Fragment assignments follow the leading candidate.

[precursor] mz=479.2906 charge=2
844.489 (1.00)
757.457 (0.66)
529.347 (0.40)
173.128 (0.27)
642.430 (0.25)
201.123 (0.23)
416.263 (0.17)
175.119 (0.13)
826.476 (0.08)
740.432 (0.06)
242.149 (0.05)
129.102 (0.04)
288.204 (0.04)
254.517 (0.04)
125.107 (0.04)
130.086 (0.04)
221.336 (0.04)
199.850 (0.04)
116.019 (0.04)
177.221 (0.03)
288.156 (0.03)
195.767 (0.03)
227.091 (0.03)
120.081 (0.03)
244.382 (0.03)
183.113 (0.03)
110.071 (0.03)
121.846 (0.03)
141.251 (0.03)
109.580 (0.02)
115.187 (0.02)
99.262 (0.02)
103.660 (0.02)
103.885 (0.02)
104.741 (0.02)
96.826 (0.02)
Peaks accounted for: 844.489 = y7 | 757.457 = y6 | 529.347 = y4 | 173.128 = a2 | 642.430 = y5 | 201.123 = b2 | 416.263 = y3 | 175.119 = y1 | 826.476 = y7-H2O | 740.432 = y6-NH3 | 242.149 = internal LQ | 288.204 = y2 | 288.156 = a3 | 183.113 = b2-H2O
Ranked matches: {"ISDLLQLR": "high, 99%"}
Modified residues: none
Calculated monoisotopic mass: 956.5655 Da
Error: +1.2 ppm
Observed mass: 956.567 Da

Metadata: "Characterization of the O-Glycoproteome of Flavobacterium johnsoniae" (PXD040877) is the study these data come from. The sample is from Flavobacterium johnsoniae UW101. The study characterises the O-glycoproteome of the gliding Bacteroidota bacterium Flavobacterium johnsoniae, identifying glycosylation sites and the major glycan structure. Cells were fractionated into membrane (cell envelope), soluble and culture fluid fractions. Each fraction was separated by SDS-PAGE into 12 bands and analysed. Peptides were generated by digestion with trypsin. Run on Orbitrap Fusion Lumos.